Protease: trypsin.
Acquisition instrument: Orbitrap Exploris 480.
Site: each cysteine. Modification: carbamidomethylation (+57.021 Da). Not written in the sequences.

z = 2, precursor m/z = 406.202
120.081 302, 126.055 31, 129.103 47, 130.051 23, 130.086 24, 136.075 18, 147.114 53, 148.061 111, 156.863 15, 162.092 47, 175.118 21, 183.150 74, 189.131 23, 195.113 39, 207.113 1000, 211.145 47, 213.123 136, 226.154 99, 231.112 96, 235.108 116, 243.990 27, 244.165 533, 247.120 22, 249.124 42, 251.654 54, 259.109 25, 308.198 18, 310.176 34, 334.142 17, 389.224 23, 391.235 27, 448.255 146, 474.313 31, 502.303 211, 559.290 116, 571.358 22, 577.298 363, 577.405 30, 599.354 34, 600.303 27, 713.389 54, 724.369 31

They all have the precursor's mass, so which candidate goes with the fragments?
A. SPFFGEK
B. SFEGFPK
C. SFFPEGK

The answer is B. Ion types: b and y; matched: 2 for A, 7 for B and 4 for C.

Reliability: high, 99%
Ion assignments:
F immonium	120.081
y1-H2O+	129.103
y1-NH3+	130.086
y1+	147.114
a2+	207.113
y2-H2O+	226.154
b2+	235.108
y2+	244.165
int(FEG)	334.142
y3+	391.235
y4+	448.255
y5-H2O+	559.290
y5+	577.298
y6+	724.369